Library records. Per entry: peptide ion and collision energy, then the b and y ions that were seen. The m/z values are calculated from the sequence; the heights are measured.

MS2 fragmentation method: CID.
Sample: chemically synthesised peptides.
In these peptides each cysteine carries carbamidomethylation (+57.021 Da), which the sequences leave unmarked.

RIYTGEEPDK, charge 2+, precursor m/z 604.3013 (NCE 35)
```text
add_peak(849.410, 1000) "b7"
add_peak(720.367, 502) "b6"
add_peak(359.193, 488) "y3"
add_peak(1061.490, 252) "b9"
add_peak(488.235, 165) "y4"
add_peak(262.140, 72) "y2"
add_peak(1051.494, 43) "y9"
add_peak(591.325, 35) "b5"
add_peak(534.303, 30) "b4"
add_peak(938.410, 29) "y8"
add_peak(775.347, 28) "y7"
add_peak(433.256, 27) "b3"
add_peak(674.299, 19) "y6"
add_peak(946.463, 17) "b8"
add_peak(270.192, 6) "b2"
add_peak(531.249, 4) "b9^2"
add_peak(360.687, 4) "b6^2"
add_peak(425.209, 4) "b7^2"
add_peak(617.278, 3) "y5"
add_peak(388.177, 1) "y7^2"
```

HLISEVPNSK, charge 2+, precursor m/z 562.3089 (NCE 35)
```text
add_peak(873.468, 1000) "y8"
add_peak(251.150, 458) "b2"
add_peak(760.384, 370) "y7"
add_peak(445.241, 212) "y4"
add_peak(679.377, 196) "b6"
add_peak(544.309, 190) "y5"
add_peak(986.552, 163) "y9"
add_peak(364.234, 121) "b3"
add_peak(580.309, 75) "b5"
add_peak(673.352, 42) "y6"
add_peak(234.145, 39) "y2"
add_peak(977.505, 27) "b9"
add_peak(890.473, 23) "b8"
add_peak(451.266, 19) "b4"
add_peak(776.430, 12) "b7"
add_peak(437.237, 9) "y8^2"
add_peak(348.188, 9) "y3"
add_peak(493.779, 5) "y9^2"
add_peak(337.179, 3) "y6^2"
add_peak(340.192, 2) "b6^2"
add_peak(380.695, 2) "y7^2"
add_peak(290.658, 1) "b5^2"
```

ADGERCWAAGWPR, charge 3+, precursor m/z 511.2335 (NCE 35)
```text
add_peak(473.695, 1000) "b8^2"
add_peak(586.310, 750) "y5"
add_peak(673.315, 414) "y11^2"
add_peak(438.177, 253) "b7^2"
add_peak(537.725, 203) "b10^2"
add_peak(458.251, 194) "y3"
add_peak(657.347, 192) "y6"
add_peak(515.273, 150) "y4"
add_peak(272.172, 138) "y2"
add_peak(630.764, 101) "b11^2"
add_peak(293.658, 88) "y5^2"
add_peak(502.232, 78) "y8^2"
add_peak(529.237, 73) "b5"
add_peak(580.283, 61) "y9^2"
add_peak(946.384, 58) "b8"
add_peak(187.071, 55) "b2"
add_peak(329.177, 50) "y6^2"
add_peak(875.346, 45) "b7"
add_peak(689.267, 43) "b6"
add_peak(258.140, 31) "y4^2"
add_peak(730.828, 25) "y12^2"
add_peak(244.093, 25) "b3"
add_peak(229.629, 25) "y3^2"
add_peak(644.804, 24) "y10^2"
add_peak(175.119, 19) "y1"
add_peak(345.137, 18) "b6^2"
add_peak(422.217, 17) "y7^2"
add_peak(679.291, 12) "b12^2"
add_peak(1017.421, 8) "b9"
add_peak(1074.442, 7) "b10"
add_peak(265.122, 4) "b5^2"
add_peak(843.426, 3) "y7"
add_peak(1003.457, 1) "y8"
```

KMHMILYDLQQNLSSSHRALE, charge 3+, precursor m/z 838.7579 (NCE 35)
```text
add_peak(1128.066, 1000) "y19^2"
add_peak(1059.536, 874) "y18^2"
add_peak(886.438, 864) "y8"
add_peak(994.016, 826) "y17^2"
add_peak(799.400, 692) "y14^2"
add_peak(799.406, 692) "y7"
add_peak(1193.586, 572) "y20^2"
add_peak(741.887, 498) "y13^2"
add_peak(880.932, 445) "y15^2"
add_peak(814.918, 432) "b13^2"
add_peak(937.474, 369) "y16^2"
add_peak(999.522, 337) "y9"
add_peak(1032.500, 325) "b8"
add_peak(1113.565, 290) "y10"
add_peak(758.376, 271) "b12^2"
add_peak(754.410, 244) "b6"
add_peak(641.326, 244) "b5"
add_peak(712.374, 219) "y6"
add_peak(1092.046, 218) "b18^2"
add_peak(1184.107, 210) "b20^2"
add_peak(625.342, 208) "y5"
add_peak(701.354, 189) "b11^2"
add_peak(917.474, 173) "b7"
add_peak(1273.643, 163) "b10"
add_peak(488.283, 160) "y4"
add_peak(1145.585, 145) "b9"
add_peak(637.325, 138) "b10^2"
add_peak(1241.623, 130) "y11"
add_peak(528.242, 122) "b4"
add_peak(685.345, 114) "y12^2"
add_peak(573.296, 113) "b9^2"
add_peak(400.206, 108) "y7^2"
add_peak(858.434, 106) "b14^2"
add_peak(621.315, 96) "y11^2"
add_peak(516.754, 81) "b8^2"
add_peak(945.466, 72) "b16^2"
add_peak(1013.995, 71) "b17^2"
add_peak(557.286, 67) "y10^2"
add_peak(397.202, 67) "b3"
add_peak(901.950, 51) "b15^2"
add_peak(1401.702, 49) "b11"
add_peak(1369.682, 47) "y12"
add_peak(260.143, 44) "b2"
add_peak(500.265, 39) "y9^2"
add_peak(1482.766, 24) "y13"
add_peak(1628.829, 24) "b13"
add_peak(261.145, 20) "y2"
add_peak(313.174, 20) "y5^2"
add_peak(1515.745, 18) "b12"
add_peak(332.182, 11) "y3"
add_peak(459.240, 11) "b7^2"
add_peak(1760.856, 10) "y15"
add_peak(1597.793, 9) "y14"
add_peak(1873.940, 5) "y16"
add_peak(321.167, 5) "b5^2"
add_peak(1802.893, 4) "b15"
add_peak(1715.861, 1) "b14"
```

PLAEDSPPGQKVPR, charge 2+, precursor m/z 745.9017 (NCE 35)
```text
add_peak(878.521, 1000) "y8"
add_peak(965.553, 930) "y9"
add_peak(526.251, 452) "b5"
add_peak(640.833, 428) "y12^2"
add_peak(1080.580, 240) "y10"
add_peak(1219.632, 232) "b12"
add_peak(272.172, 231) "y2"
add_peak(781.468, 211) "y7"
add_peak(411.224, 162) "b4"
add_peak(613.283, 142) "b6"
add_peak(371.240, 106) "y3"
add_peak(1280.659, 104) "y12"
add_peak(282.181, 87) "b3"
add_peak(439.764, 80) "y8^2"
add_peak(1209.622, 77) "y11"
add_peak(499.335, 74) "y4"
add_peak(483.280, 65) "y9^2"
add_peak(605.315, 60) "y11^2"
add_peak(1120.563, 60) "b11"
add_peak(697.375, 58) "y13^2"
add_peak(540.793, 50) "y10^2"
add_peak(992.468, 49) "b10"
add_peak(684.415, 49) "y6"
add_peak(710.336, 49) "b7"
add_peak(627.394, 32) "y5"
add_peak(391.238, 23) "y7^2"
add_peak(211.144, 18) "b2"
add_peak(610.320, 16) "b12^2"
add_peak(864.410, 15) "b9"
add_peak(1316.684, 12) "b13"
add_peak(807.388, 6) "b8"
add_peak(1393.743, 4) "y13"
```

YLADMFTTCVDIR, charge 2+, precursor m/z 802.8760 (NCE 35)
```text
add_peak(864.424, 1000) "y7"
add_peak(763.377, 827) "y6"
add_peak(1011.493, 549) "y8"
add_peak(741.328, 472) "b6"
add_peak(1142.533, 337) "y9"
add_peak(1317.549, 251) "b11"
add_peak(1328.597, 227) "y11"
add_peak(1257.560, 223) "y10"
add_peak(662.329, 222) "y5"
add_peak(664.802, 222) "y11^2"
add_peak(288.203, 190) "y2"
add_peak(842.375, 173) "b7"
add_peak(463.219, 132) "b4"
add_peak(403.230, 122) "y3"
add_peak(943.423, 103) "b8"
add_peak(721.344, 100) "y12^2"
add_peak(594.259, 98) "b5"
add_peak(277.155, 85) "b2"
add_peak(502.298, 78) "y4"
add_peak(1202.522, 75) "b10"
add_peak(1430.633, 73) "b12"
add_peak(571.770, 59) "y9^2"
add_peak(1103.454, 58) "b9"
add_peak(348.192, 33) "b3"
add_peak(629.284, 33) "y10^2"
add_peak(506.250, 16) "y8^2"
add_peak(382.192, 4) "y6^2"
add_peak(1441.681, 4) "y12"
```

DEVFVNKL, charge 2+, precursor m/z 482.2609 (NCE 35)
```text
add_peak(473.308, 1000) "y4"
add_peak(416.714, 917) "b7^2"
add_peak(620.377, 799) "y5"
add_peak(245.077, 611) "b2"
add_peak(719.445, 586) "y6"
add_peak(832.420, 438) "b7"
add_peak(344.145, 325) "b3"
add_peak(374.240, 261) "y3"
add_peak(590.282, 248) "b5"
add_peak(491.214, 129) "b4"
add_peak(704.325, 117) "b6"
add_peak(360.226, 80) "y6^2"
add_peak(260.197, 50) "y2"
add_peak(848.488, 11) "y7"
add_peak(310.692, 6) "y5^2"
add_peak(237.158, 3) "y4^2"
```

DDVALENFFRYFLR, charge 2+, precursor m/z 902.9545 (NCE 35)
```text
add_peak(787.928, 1000) "y12^2"
add_peak(845.441, 309) "y13^2"
add_peak(581.811, 186) "y8^2"
add_peak(738.393, 55) "y11^2"
add_peak(598.335, 50) "y4"
add_peak(1630.790, 45) "b13"
add_peak(759.357, 37) "b12^2"
add_peak(646.333, 28) "y9^2"
add_peak(757.336, 26) "b7"
add_peak(754.436, 23) "y5"
add_peak(401.167, 23) "b4"
add_peak(330.130, 21) "b3"
add_peak(1207.574, 19) "b10"
add_peak(514.251, 17) "b5"
add_peak(1370.638, 16) "b11"
add_peak(643.293, 16) "b6"
add_peak(1162.616, 15) "y8"
add_peak(1517.706, 13) "b12"
add_peak(524.790, 12) "y7^2"
add_peak(685.822, 11) "b11^2"
add_peak(1051.473, 10) "b9"
add_peak(604.291, 10) "b10^2"
add_peak(435.271, 7) "y3"
add_peak(1048.573, 7) "y7"
add_peak(1291.658, 5) "y9"
add_peak(1404.742, 4) "y10"
add_peak(288.203, 2) "y2"
add_peak(1475.779, 1) "y11"
add_peak(1574.848, 1) "y12"
```

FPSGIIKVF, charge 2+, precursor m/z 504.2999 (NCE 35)
```text
add_peak(430.766, 1000) "y8^2"
add_peak(763.471, 469) "y7"
add_peak(421.760, 349) "b8^2"
add_peak(245.128, 249) "b2"
add_peak(743.445, 205) "b7"
add_peak(842.513, 193) "b8"
add_peak(676.439, 138) "y6"
add_peak(265.155, 122) "y2"
add_peak(166.086, 119) "y1"
add_peak(615.350, 115) "b6"
add_peak(393.250, 103) "y3"
add_peak(332.160, 69) "b3"
add_peak(860.524, 62) "y8"
add_peak(382.239, 45) "y7^2"
add_peak(619.418, 44) "y5"
add_peak(389.182, 27) "b4"
add_peak(310.213, 23) "y5^2"
add_peak(372.226, 21) "b7^2"
add_peak(506.334, 5) "y4"
```

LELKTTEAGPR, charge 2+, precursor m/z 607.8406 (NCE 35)
```text
add_peak(486.777, 1000) "y9^2"
add_peak(731.368, 859) "y7"
add_peak(400.230, 237) "y4"
add_peak(859.463, 227) "y8"
add_peak(630.321, 223) "y6"
add_peak(243.134, 158) "b2"
add_peak(972.547, 150) "y9"
add_peak(815.451, 128) "b7"
add_peak(430.235, 124) "y8^2"
add_peak(585.361, 110) "b5"
add_peak(551.299, 93) "y10^2"
add_peak(356.218, 64) "b3"
add_peak(529.273, 57) "y5"
add_peak(329.193, 49) "y3"
add_peak(484.313, 42) "b4"
add_peak(886.488, 29) "b8"
add_peak(686.408, 20) "b6"
add_peak(272.172, 17) "y2"
add_peak(943.509, 17) "b9"
add_peak(343.708, 9) "b6^2"
add_peak(1040.562, 7) "b10"
add_peak(408.229, 6) "b7^2"
add_peak(472.258, 4) "b9^2"
add_peak(175.119, 4) "y1"
add_peak(366.188, 4) "y7^2"
add_peak(1101.590, 3) "y10"
add_peak(315.664, 3) "y6^2"
add_peak(293.184, 2) "b5^2"
```

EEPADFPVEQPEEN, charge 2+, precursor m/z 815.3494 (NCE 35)
```text
add_peak(941.421, 1000) "y8"
add_peak(689.278, 848) "b6"
add_peak(1142.500, 635) "b10"
add_peak(488.199, 469) "y4"
add_peak(1014.441, 446) "b9"
add_peak(616.257, 355) "y5"
add_peak(1088.490, 242) "y9"
add_peak(885.399, 222) "b8"
add_peak(745.300, 218) "y6"
add_peak(542.209, 107) "b5"
add_peak(427.182, 84) "b4"
add_peak(1203.516, 48) "y10"
add_peak(786.330, 45) "b7"
add_peak(356.145, 43) "b3"
add_peak(1497.638, 32) "b13"
add_peak(844.368, 23) "y7"
add_peak(1368.595, 18) "b12"
add_peak(262.103, 13) "y2"
add_peak(259.092, 5) "b2"
add_peak(1371.606, 2) "y12"
add_peak(1239.553, 2) "b11"
add_peak(1274.554, 2) "y11"
```

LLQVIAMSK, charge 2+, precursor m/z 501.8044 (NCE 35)
```text
add_peak(776.433, 1000) "y7"
add_peak(648.375, 432) "y6"
add_peak(388.720, 313) "y7^2"
add_peak(227.175, 281) "b2"
add_peak(355.234, 248) "b3"
add_peak(549.307, 242) "y5"
add_peak(436.222, 239) "y4"
add_peak(454.302, 146) "b4"
add_peak(365.185, 139) "y3"
add_peak(567.386, 133) "b5"
add_peak(638.424, 116) "b6"
add_peak(445.262, 82) "y8^2"
add_peak(234.145, 65) "y2"
add_peak(769.464, 59) "b7"
add_peak(856.496, 40) "b8"
add_peak(889.518, 40) "y8"
add_peak(147.113, 12) "y1"
add_peak(324.691, 10) "y6^2"
add_peak(275.157, 7) "y5^2"
```

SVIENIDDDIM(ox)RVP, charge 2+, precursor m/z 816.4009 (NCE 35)
```text
add_peak(758.869, 1000) "b13^2"
add_peak(709.335, 336) "b12^2"
add_peak(746.387, 44) "y6"
add_peak(1516.731, 31) "b13"
add_peak(861.413, 26) "y7"
add_peak(771.388, 25) "b7"
add_peak(723.351, 20) "y12^2"
add_peak(656.361, 19) "b6"
add_peak(976.440, 18) "y8"
add_peak(1261.562, 18) "b11"
add_peak(1089.525, 16) "y9"
add_peak(518.276, 16) "y4"
add_peak(1417.663, 13) "b12"
add_peak(429.234, 10) "b4"
add_peak(631.360, 9) "y5"
add_peak(1203.567, 8) "y10"
add_peak(886.415, 8) "b8"
add_peak(545.266, 8) "y9^2"
add_peak(543.277, 8) "b5"
add_peak(1114.526, 7) "b10"
add_peak(371.240, 5) "y3"
add_peak(1001.442, 4) "b9"
add_peak(602.287, 3) "y10^2"
add_peak(431.210, 2) "y7^2"
add_peak(300.192, 2) "b3"
add_peak(1332.610, 1) "y11"
```

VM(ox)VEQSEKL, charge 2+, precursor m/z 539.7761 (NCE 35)
```text
add_peak(832.441, 1000) "y7"
add_peak(247.111, 347) "b2"
add_peak(733.373, 341) "y6"
add_peak(819.355, 300) "b7"
add_peak(476.271, 173) "y4"
add_peak(490.242, 165) "y8^2"
add_peak(604.330, 153) "y5"
add_peak(346.180, 124) "b3"
add_peak(475.222, 114) "b4"
add_peak(260.197, 114) "y2"
add_peak(603.281, 94) "b5"
add_peak(474.229, 70) "b8^2"
add_peak(979.477, 64) "y8"
add_peak(947.450, 43) "b8"
add_peak(690.313, 35) "b6"
add_peak(389.239, 33) "y3"
add_peak(416.724, 8) "y7^2"
add_peak(367.190, 1) "y6^2"
add_peak(302.669, 1) "y5^2"
```